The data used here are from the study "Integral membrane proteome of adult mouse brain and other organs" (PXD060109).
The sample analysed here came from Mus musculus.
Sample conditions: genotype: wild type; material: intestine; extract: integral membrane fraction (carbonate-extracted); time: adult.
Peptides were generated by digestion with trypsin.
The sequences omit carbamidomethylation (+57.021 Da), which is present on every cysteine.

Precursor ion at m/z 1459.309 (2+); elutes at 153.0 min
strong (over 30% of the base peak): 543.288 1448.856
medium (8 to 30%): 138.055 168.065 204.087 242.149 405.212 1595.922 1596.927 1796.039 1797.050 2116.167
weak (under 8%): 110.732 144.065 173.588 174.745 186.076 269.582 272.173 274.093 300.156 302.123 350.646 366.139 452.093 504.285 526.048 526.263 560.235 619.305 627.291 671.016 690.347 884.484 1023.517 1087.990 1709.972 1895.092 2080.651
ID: LQYVDALGYVSLFPLLLQLLDPSSPR (very likely)
Molecular formula: C138H217N31O38 | Calculated mass: 2916.6001 Da | Backbone bonds with an ion: 12 of 25 | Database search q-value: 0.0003 | Source protein: Mannosyl-oligosaccharide glucosidase (Mogs, Q80UM7) | Protein's organism: Mus musculus | Neutral mass: 2916.603 Da | Order taken from the database: L1-Q2, L7-Y9, S11-L12, P14-Q18, L19-D21, P22-S24, P25-R26
Annotation: [(543.29, "y(5)+"), (1448.86, "y(13)+"), (1797.05, "y(16)+ iso1"), (242.15, "b(2)+"), (1596.93, "y(14)+ iso1"), (1796.04, "y(16)+"), (1595.92, "y(14)+"), (405.21, "b(3)+"), (690.35, "b(6)+"), (884.48, "y(8)+"), (1895.09, "y(17)+"), (619.31, "b(5)+"), (1023.52, "b(9)+"), (504.29, "b(4)+"), (300.16, "DAL internal"), (526.26, "y(5)-NH3+"), (272.17, "y(2)+")]